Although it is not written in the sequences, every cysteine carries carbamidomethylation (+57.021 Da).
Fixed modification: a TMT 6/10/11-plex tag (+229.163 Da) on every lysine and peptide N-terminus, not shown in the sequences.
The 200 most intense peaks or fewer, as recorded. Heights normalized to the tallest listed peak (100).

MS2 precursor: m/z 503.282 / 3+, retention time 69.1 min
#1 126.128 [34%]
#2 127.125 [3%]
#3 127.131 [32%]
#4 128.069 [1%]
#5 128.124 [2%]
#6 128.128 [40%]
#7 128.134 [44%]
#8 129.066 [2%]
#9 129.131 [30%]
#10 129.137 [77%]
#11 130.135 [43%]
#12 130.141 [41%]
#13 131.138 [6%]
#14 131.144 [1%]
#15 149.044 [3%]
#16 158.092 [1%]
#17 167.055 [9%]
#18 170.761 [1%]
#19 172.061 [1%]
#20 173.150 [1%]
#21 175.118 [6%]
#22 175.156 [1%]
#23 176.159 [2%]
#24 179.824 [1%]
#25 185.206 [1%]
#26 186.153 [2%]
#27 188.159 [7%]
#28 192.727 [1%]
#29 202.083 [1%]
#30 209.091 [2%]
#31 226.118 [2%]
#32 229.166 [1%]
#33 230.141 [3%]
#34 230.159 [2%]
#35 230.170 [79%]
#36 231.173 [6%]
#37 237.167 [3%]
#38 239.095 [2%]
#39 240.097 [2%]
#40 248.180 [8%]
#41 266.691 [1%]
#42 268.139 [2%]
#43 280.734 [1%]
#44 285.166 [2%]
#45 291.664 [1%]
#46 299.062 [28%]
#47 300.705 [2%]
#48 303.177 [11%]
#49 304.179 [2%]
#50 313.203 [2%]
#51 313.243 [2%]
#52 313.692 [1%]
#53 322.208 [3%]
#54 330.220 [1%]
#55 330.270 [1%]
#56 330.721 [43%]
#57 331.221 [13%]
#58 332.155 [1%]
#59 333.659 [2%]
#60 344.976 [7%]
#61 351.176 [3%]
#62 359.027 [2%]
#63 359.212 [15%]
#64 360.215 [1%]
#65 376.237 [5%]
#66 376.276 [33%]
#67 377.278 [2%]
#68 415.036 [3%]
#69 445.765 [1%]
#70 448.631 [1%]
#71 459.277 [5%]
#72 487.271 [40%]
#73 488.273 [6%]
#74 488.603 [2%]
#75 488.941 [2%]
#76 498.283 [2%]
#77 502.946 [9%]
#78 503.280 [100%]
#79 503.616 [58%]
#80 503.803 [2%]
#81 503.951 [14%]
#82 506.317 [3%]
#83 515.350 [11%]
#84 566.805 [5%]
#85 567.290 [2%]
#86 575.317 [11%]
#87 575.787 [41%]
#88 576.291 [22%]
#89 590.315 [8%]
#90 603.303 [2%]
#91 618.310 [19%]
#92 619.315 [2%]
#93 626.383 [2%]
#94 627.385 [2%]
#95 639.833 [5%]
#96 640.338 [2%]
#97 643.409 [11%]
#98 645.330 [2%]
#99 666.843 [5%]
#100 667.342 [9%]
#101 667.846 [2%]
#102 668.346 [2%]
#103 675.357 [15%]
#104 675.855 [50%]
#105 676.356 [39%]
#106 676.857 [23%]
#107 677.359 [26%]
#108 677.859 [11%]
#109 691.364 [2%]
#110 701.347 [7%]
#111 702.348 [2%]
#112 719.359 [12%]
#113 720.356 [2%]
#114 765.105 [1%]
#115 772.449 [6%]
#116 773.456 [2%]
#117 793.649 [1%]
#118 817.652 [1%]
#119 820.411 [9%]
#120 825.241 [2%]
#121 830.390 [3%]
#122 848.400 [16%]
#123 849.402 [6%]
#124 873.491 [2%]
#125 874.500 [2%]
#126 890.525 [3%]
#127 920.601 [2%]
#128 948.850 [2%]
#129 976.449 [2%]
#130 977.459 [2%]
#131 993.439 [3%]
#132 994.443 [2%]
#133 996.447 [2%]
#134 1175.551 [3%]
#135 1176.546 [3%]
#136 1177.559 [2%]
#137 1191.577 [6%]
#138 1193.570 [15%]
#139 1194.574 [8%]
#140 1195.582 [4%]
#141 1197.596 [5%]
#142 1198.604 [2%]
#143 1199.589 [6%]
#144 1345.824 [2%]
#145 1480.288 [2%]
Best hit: EQMTEQRK
ID confidence: near certain
Other contenders: nothing close
PTMs: only the fixed ones
Molecular formula: C57[13C]8H112N16[15N]2O20S
Cleavages seen: 7 of 7
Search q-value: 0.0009
Precursor neutral mass: 1506.824 Da
Stretches of unproven order: none
Labelled peaks: reporter ion (126.128), reporter ion (127.125), reporter ion (127.131), reporter ion (128.124), reporter ion (128.128), reporter ion (128.134), reporter ion (129.131), reporter ion (129.137), reporter ion (130.135), reporter ion (130.141), reporter ion (131.138), reporter ion (131.144), whole tag (230.170), whole tag iso1 (231.173), y2^2 (266.691), y3-NH3^2 (322.208), y3^2 (330.721), y3^2 iso1 (331.221), b1 (359.212), b1 iso1 (360.215), y1 (376.276), y1 iso1 (377.278), y5^2 (445.765), a2 (459.277), b2 (487.271), b2 iso1 (488.273), p^3 (503.280), p^3 iso1 (503.616), p^3 iso2 (503.951), y2-NH3 (515.350), y7-NH3^2 (566.805), y7^2 (575.317), a3 (590.315), b3 (618.310), b3 iso1 (619.315), y3-NH3 (643.409), a4 (691.364), b4-H2O (701.347), b4-H2O iso1 (702.348), b4 (719.359), b4 iso1 (720.356), y4-NH3 (772.449), y4-NH3 iso1 (773.456), a5 (820.411), b5-H2O (830.390), b5 (848.400), b5 iso1 (849.402), y5-NH3 (873.491), y5 (890.525)

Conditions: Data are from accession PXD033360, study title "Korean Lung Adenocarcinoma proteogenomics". The origin of the sample is Homo sapiens. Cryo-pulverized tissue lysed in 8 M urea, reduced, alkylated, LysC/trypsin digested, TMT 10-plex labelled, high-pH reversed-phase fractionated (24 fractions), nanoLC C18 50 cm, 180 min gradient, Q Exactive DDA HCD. Sample conditions: material: lung tissue; clinical group: never-smoker lung adenocarcinoma without EGFR or ALK alteration; extract: tryptic peptides, high-pH reversed-phase fraction, global proteome; fraction: 5. Protease: trypsin. Which instrument and fragmentation? Q Exactive and HCD.